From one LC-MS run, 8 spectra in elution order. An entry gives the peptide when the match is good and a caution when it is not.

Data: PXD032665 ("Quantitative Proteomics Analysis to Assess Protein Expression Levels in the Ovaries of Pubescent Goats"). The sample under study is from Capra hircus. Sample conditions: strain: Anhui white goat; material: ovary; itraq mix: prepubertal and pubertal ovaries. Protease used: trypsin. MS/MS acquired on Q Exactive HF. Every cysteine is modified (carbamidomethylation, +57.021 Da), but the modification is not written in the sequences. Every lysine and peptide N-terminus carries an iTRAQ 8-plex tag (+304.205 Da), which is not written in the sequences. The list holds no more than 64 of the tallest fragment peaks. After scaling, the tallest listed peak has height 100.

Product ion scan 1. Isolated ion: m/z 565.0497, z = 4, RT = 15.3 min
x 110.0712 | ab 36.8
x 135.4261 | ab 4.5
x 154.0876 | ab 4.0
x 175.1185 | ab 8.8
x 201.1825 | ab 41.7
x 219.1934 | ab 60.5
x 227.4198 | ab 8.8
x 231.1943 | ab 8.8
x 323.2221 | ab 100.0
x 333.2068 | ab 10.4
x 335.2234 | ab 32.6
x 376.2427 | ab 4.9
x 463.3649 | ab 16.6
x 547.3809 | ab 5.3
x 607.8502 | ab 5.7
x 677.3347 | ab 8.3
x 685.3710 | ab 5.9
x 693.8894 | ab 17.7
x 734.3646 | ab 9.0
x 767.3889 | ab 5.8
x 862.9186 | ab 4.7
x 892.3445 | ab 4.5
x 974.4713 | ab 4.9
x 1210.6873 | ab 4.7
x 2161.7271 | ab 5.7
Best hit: no reliable match

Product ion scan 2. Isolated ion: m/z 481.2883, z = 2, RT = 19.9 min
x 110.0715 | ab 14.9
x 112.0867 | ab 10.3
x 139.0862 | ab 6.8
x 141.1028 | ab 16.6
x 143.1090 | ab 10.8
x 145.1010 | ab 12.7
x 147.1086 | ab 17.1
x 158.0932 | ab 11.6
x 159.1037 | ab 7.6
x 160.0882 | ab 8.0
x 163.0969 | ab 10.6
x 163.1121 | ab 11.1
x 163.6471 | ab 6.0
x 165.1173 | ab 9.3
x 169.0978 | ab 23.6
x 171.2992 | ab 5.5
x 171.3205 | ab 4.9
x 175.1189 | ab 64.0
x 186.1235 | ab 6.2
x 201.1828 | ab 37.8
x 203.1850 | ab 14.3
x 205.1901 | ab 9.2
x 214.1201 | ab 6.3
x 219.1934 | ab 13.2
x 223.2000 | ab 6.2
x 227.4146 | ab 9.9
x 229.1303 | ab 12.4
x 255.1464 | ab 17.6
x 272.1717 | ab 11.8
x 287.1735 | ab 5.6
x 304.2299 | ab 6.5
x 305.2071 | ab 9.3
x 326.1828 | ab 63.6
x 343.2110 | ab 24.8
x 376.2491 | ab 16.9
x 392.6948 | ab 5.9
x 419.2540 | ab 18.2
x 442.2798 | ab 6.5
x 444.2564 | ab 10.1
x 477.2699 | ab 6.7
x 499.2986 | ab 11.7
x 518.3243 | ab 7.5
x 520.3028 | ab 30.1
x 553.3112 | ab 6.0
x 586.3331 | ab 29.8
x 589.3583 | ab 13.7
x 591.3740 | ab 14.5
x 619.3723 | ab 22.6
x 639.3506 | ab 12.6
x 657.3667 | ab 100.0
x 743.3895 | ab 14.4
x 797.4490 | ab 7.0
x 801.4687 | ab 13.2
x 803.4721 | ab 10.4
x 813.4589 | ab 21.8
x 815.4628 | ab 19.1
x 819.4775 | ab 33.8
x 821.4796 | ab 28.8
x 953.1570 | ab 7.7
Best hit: ASGVPAR
How sure: 0.70
Close rivals: none of these, 0.30
Ions assigned:
x 110.0715 | ab 14.9 | ann unknown
x 112.0867 | ab 10.3 | ann immonium R-NH3
x 139.0862 | ab 6.8 | ann unknown
x 141.1028 | ab 16.6 | ann unknown
x 143.1090 | ab 10.8 | ann unknown
x 145.1010 | ab 12.7 | ann unknown
x 147.1086 | ab 17.1 | ann unknown
x 158.0932 | ab 11.6 | ann y1-NH3
x 159.1037 | ab 7.6 | ann unknown
x 160.0882 | ab 8.0 | ann unknown
x 163.0969 | ab 10.6 | ann unknown
x 163.1121 | ab 11.1 | ann unknown
x 163.6471 | ab 6.0 | ann unknown
x 165.1173 | ab 9.3 | ann unknown
x 169.0978 | ab 23.6 | ann unknown
x 171.2992 | ab 5.5 | ann unknown
x 171.3205 | ab 4.9 | ann unknown
x 175.1189 | ab 64.0 | ann y1
x 186.1235 | ab 6.2 | ann unknown
x 201.1828 | ab 37.8 | ann unknown
x 203.1850 | ab 14.3 | ann unknown
x 205.1901 | ab 9.2 | ann unknown
x 214.1201 | ab 6.3 | ann unknown
x 219.1934 | ab 13.2 | ann unknown
x 223.2000 | ab 6.2 | ann unknown
x 227.4146 | ab 9.9 | ann unknown
x 229.1303 | ab 12.4 | ann y2-NH3
x 255.1464 | ab 17.6 | ann unknown
x 272.1717 | ab 11.8 | ann unknown
x 287.1735 | ab 5.6 | ann unknown
x 304.2299 | ab 6.5 | ann unknown
x 305.2071 | ab 9.3 | ann unknown
x 326.1828 | ab 63.6 | ann y3-NH3
x 343.2110 | ab 24.8 | ann y3
x 376.2491 | ab 16.9 | ann b1
x 392.6948 | ab 5.9 | ann unknown
x 419.2540 | ab 18.2 | ann unknown
x 442.2798 | ab 6.5 | ann y4
x 444.2564 | ab 10.1 | ann unknown
x 477.2699 | ab 6.7 | ann unknown
x 499.2986 | ab 11.7 | ann y5
x 518.3243 | ab 7.5 | ann unknown
x 520.3028 | ab 30.1 | ann b3
x 553.3112 | ab 6.0 | ann unknown
x 586.3331 | ab 29.8 | ann y6
x 589.3583 | ab 13.7 | ann unknown
x 591.3740 | ab 14.5 | ann a4
x 619.3723 | ab 22.6 | ann b4
x 639.3506 | ab 12.6 | ann unknown
x 657.3667 | ab 100.0 | ann unknown
x 743.3895 | ab 14.4 | ann unknown
x 797.4490 | ab 7.0 | ann unknown
x 801.4687 | ab 13.2 | ann unknown
x 803.4721 | ab 10.4 | ann unknown
x 813.4589 | ab 21.8 | ann unknown
x 815.4628 | ab 19.1 | ann unknown
x 819.4775 | ab 33.8 | ann unknown
x 821.4796 | ab 28.8 | ann unknown
x 953.1570 | ab 7.7 | ann unknown

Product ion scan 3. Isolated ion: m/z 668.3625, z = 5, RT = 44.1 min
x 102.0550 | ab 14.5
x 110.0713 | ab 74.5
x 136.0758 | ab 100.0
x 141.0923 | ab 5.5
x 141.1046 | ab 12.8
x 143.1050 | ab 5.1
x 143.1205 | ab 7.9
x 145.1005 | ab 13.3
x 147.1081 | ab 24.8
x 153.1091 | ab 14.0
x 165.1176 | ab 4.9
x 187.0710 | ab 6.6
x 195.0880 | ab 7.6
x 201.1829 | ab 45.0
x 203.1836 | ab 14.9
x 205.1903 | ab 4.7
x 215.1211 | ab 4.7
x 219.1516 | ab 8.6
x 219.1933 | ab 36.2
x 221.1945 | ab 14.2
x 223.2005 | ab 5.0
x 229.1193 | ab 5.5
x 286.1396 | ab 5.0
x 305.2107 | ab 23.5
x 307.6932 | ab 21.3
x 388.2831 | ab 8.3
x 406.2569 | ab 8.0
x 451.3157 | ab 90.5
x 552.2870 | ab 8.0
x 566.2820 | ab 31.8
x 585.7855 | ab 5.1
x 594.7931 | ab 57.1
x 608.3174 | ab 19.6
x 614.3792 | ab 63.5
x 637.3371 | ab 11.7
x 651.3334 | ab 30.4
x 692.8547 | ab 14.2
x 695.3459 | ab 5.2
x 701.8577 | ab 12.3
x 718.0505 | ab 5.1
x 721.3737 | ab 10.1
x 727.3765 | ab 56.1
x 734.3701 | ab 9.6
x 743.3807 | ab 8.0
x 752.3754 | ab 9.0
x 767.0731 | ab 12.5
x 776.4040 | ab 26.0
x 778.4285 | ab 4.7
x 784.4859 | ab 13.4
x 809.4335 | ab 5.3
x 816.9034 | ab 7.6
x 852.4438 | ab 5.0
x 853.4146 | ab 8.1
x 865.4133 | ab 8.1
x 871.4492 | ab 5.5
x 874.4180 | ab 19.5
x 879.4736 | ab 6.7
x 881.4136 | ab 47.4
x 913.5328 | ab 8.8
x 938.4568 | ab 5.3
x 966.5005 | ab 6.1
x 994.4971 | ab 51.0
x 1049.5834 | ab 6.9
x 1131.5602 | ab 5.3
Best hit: no reliable match

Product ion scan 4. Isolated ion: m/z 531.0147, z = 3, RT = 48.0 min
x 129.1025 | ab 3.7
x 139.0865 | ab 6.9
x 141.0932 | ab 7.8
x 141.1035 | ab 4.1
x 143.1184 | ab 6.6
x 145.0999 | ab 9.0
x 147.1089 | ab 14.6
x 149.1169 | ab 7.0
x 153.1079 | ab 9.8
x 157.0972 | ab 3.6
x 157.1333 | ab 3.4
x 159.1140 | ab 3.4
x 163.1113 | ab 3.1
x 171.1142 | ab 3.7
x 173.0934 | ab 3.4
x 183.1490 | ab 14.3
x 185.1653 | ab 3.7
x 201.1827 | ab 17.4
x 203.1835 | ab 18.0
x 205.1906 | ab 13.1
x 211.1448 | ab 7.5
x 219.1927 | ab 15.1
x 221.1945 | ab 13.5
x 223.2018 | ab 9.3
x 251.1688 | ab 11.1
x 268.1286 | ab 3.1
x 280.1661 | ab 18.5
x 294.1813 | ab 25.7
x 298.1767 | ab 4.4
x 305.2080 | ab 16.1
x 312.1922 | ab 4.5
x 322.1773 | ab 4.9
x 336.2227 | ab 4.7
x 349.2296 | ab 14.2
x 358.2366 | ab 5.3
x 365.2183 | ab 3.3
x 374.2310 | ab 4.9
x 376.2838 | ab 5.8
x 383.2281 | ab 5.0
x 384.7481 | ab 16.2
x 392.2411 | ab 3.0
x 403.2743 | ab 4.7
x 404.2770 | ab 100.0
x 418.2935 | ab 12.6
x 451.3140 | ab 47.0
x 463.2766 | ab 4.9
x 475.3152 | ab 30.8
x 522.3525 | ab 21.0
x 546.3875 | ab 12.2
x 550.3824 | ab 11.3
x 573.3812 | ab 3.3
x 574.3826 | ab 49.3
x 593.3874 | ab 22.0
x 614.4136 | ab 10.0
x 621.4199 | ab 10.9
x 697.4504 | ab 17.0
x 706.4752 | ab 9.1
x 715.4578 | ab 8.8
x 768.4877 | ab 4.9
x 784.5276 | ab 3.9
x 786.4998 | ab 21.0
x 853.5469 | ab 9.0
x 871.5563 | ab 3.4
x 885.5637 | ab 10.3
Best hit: VPITAVIAAK
How sure: 0.98
Ions assigned:
x 129.1025 | ab 3.7 | ann unknown
x 139.0865 | ab 6.9 | ann unknown
x 141.0932 | ab 7.8 | ann unknown
x 141.1035 | ab 4.1 | ann unknown
x 143.1184 | ab 6.6 | ann unknown
x 145.0999 | ab 9.0 | ann unknown
x 147.1089 | ab 14.6 | ann unknown
x 149.1169 | ab 7.0 | ann unknown
x 153.1079 | ab 9.8 | ann unknown
x 157.0972 | ab 3.6 | ann unknown
x 157.1333 | ab 3.4 | ann unknown
x 159.1140 | ab 3.4 | ann unknown
x 163.1113 | ab 3.1 | ann unknown
x 171.1142 | ab 3.7 | ann unknown
x 173.0934 | ab 3.4 | ann unknown
x 183.1490 | ab 14.3 | ann unknown
x 185.1653 | ab 3.7 | ann unknown
x 201.1827 | ab 17.4 | ann unknown
x 203.1835 | ab 18.0 | ann unknown
x 205.1906 | ab 13.1 | ann unknown
x 211.1448 | ab 7.5 | ann unknown
x 219.1927 | ab 15.1 | ann unknown
x 221.1945 | ab 13.5 | ann unknown
x 223.2018 | ab 9.3 | ann unknown
x 251.1688 | ab 11.1 | ann unknown
x 268.1286 | ab 3.1 | ann unknown
x 280.1661 | ab 18.5 | ann unknown
x 294.1813 | ab 25.7 | ann PIT-H2O internal
x 298.1767 | ab 4.4 | ann unknown
x 305.2080 | ab 16.1 | ann whole tag
x 312.1922 | ab 4.5 | ann PIT internal
x 322.1773 | ab 4.9 | ann unknown
x 336.2227 | ab 4.7 | ann unknown
x 349.2296 | ab 14.2 | ann unknown
x 358.2366 | ab 5.3 | ann unknown
x 365.2183 | ab 3.3 | ann unknown
x 374.2310 | ab 4.9 | ann unknown
x 376.2838 | ab 5.8 | ann a1
x 383.2281 | ab 5.0 | ann PITA internal
x 384.7481 | ab 16.2 | ann unknown
x 392.2411 | ab 3.0 | ann unknown
x 403.2743 | ab 4.7 | ann y5++
x 404.2770 | ab 100.0 | ann b1
x 418.2935 | ab 12.6 | ann unknown
x 451.3140 | ab 47.0 | ann y1
x 463.2766 | ab 4.9 | ann unknown
x 475.3152 | ab 30.8 | ann unknown
x 522.3525 | ab 21.0 | ann y2
x 546.3875 | ab 12.2 | ann unknown
x 550.3824 | ab 11.3 | ann unknown
x 573.3812 | ab 3.3 | ann unknown
x 574.3826 | ab 49.3 | ann unknown
x 593.3874 | ab 22.0 | ann y3
x 614.4136 | ab 10.0 | ann b3
x 621.4199 | ab 10.9 | ann unknown
x 697.4504 | ab 17.0 | ann b4-H2O
x 706.4752 | ab 9.1 | ann y4
x 715.4578 | ab 8.8 | ann b4
x 768.4877 | ab 4.9 | ann b5-H2O
x 784.5276 | ab 3.9 | ann unknown
x 786.4998 | ab 21.0 | ann b5
x 853.5469 | ab 9.0 | ann unknown
x 871.5563 | ab 3.4 | ann unknown
x 885.5637 | ab 10.3 | ann b6

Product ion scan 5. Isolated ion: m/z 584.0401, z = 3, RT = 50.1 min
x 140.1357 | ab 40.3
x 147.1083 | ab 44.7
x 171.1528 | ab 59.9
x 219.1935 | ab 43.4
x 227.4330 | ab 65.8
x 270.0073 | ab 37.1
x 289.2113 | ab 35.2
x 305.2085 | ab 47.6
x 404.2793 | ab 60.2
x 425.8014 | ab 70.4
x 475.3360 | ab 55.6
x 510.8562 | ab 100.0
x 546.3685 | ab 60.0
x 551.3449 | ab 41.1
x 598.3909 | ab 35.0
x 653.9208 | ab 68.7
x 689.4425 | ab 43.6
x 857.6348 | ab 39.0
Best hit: KLVAASQAALGL
How sure: 0.85
Close rivals: none of these, 0.15
Ions assigned:
x 140.1357 | ab 40.3 | ann unknown
x 147.1083 | ab 44.7 | ann unknown
x 171.1528 | ab 59.9 | ann unknown
x 219.1935 | ab 43.4 | ann unknown
x 227.4330 | ab 65.8 | ann unknown
x 270.0073 | ab 37.1 | ann unknown
x 289.2113 | ab 35.2 | ann unknown
x 305.2085 | ab 47.6 | ann unknown
x 404.2793 | ab 60.2 | ann unknown
x 425.8014 | ab 70.4 | ann b2++
x 475.3360 | ab 55.6 | ann b3++
x 510.8562 | ab 100.0 | ann b4++
x 546.3685 | ab 60.0 | ann b5++
x 551.3449 | ab 41.1 | ann unknown
x 598.3909 | ab 35.0 | ann unknown
x 653.9208 | ab 68.7 | ann b7++
x 689.4425 | ab 43.6 | ann b8++
x 857.6348 | ab 39.0 | ann unknown

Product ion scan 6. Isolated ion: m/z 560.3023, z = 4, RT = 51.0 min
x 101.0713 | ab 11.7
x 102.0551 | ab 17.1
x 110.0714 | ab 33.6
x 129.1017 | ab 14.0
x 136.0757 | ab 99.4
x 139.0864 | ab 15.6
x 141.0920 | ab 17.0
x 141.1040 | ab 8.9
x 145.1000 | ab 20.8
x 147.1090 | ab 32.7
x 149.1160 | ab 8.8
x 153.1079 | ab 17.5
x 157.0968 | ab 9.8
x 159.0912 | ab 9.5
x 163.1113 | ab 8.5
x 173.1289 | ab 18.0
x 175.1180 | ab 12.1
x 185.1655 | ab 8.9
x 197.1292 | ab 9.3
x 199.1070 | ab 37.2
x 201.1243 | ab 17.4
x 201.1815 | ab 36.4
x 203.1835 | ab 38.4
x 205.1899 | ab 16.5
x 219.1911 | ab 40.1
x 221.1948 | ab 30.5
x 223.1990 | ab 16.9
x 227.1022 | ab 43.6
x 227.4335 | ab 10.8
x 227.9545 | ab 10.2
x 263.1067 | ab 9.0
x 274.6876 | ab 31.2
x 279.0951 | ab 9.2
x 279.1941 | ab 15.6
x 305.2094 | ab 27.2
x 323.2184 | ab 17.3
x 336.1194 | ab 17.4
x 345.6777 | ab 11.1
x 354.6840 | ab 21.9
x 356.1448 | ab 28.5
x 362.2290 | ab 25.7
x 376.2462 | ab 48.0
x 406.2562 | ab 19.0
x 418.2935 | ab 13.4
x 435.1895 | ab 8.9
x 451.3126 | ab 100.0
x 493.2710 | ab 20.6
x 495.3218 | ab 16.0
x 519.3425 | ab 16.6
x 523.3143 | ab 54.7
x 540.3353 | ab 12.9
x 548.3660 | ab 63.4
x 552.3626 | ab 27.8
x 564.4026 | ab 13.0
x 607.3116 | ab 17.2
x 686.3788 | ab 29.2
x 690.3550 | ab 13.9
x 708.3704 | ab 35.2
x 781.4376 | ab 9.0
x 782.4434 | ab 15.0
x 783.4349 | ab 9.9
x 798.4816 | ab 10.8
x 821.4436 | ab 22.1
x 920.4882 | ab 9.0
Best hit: GMNTLVGCDLVPEPK
How sure: 0.80
Close rivals: none of these, 0.20
Ions assigned:
x 101.0713 | ab 11.7 | ann unknown
x 102.0551 | ab 17.1 | ann immonium E
x 110.0714 | ab 33.6 | ann unknown
x 129.1017 | ab 14.0 | ann unknown
x 136.0757 | ab 99.4 | ann unknown
x 139.0864 | ab 15.6 | ann unknown
x 141.0920 | ab 17.0 | ann unknown
x 141.1040 | ab 8.9 | ann unknown
x 145.1000 | ab 20.8 | ann unknown
x 147.1090 | ab 32.7 | ann unknown
x 149.1160 | ab 8.8 | ann unknown
x 153.1079 | ab 17.5 | ann unknown
x 157.0968 | ab 9.8 | ann unknown
x 159.0912 | ab 9.5 | ann unknown
x 163.1113 | ab 8.5 | ann unknown
x 173.1289 | ab 18.0 | ann unknown
x 175.1180 | ab 12.1 | ann unknown
x 185.1655 | ab 8.9 | ann unknown
x 197.1292 | ab 9.3 | ann unknown
x 199.1070 | ab 37.2 | ann unknown
x 201.1243 | ab 17.4 | ann unknown
x 201.1815 | ab 36.4 | ann unknown
x 203.1835 | ab 38.4 | ann unknown
x 205.1899 | ab 16.5 | ann unknown
x 219.1911 | ab 40.1 | ann unknown
x 221.1948 | ab 30.5 | ann unknown
x 223.1990 | ab 16.9 | ann unknown
x 227.1022 | ab 43.6 | ann unknown
x 227.4335 | ab 10.8 | ann unknown
x 227.9545 | ab 10.2 | ann unknown
x 263.1067 | ab 9.0 | ann unknown
x 274.6876 | ab 31.2 | ann y2++
x 279.0951 | ab 9.2 | ann unknown
x 279.1941 | ab 15.6 | ann unknown
x 305.2094 | ab 27.2 | ann whole tag
x 323.2184 | ab 17.3 | ann unknown
x 336.1194 | ab 17.4 | ann unknown
x 345.6777 | ab 11.1 | ann unknown
x 354.6840 | ab 21.9 | ann unknown
x 356.1448 | ab 28.5 | ann unknown
x 362.2290 | ab 25.7 | ann b1
x 376.2462 | ab 48.0 | ann unknown
x 406.2562 | ab 19.0 | ann unknown
x 418.2935 | ab 13.4 | ann unknown
x 435.1895 | ab 8.9 | ann unknown
x 451.3126 | ab 100.0 | ann y1
x 493.2710 | ab 20.6 | ann b2
x 495.3218 | ab 16.0 | ann unknown
x 519.3425 | ab 16.6 | ann unknown
x 523.3143 | ab 54.7 | ann unknown
x 540.3353 | ab 12.9 | ann unknown
x 548.3660 | ab 63.4 | ann y2
x 552.3626 | ab 27.8 | ann unknown
x 564.4026 | ab 13.0 | ann unknown
x 607.3116 | ab 17.2 | ann b3
x 686.3788 | ab 29.2 | ann unknown
x 690.3550 | ab 13.9 | ann b4-H2O
x 708.3704 | ab 35.2 | ann unknown
x 781.4376 | ab 9.0 | ann unknown
x 782.4434 | ab 15.0 | ann unknown
x 783.4349 | ab 9.9 | ann unknown
x 798.4816 | ab 10.8 | ann unknown
x 821.4436 | ab 22.1 | ann b5
x 920.4882 | ab 9.0 | ann unknown

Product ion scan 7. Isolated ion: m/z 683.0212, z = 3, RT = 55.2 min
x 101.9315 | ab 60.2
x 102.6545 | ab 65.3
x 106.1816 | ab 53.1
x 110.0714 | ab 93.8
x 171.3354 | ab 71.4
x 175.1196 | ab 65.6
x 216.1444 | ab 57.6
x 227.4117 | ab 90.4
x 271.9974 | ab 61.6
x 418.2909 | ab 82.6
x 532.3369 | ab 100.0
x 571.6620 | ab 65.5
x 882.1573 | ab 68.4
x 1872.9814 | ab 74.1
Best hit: unknown

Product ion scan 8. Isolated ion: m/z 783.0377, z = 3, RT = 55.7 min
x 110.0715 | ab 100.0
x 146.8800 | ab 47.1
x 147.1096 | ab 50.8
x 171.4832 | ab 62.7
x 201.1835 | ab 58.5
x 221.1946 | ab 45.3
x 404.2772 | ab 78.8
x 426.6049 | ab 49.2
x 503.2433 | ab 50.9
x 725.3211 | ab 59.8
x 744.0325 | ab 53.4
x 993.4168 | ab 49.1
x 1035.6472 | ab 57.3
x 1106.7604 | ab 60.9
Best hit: unassigned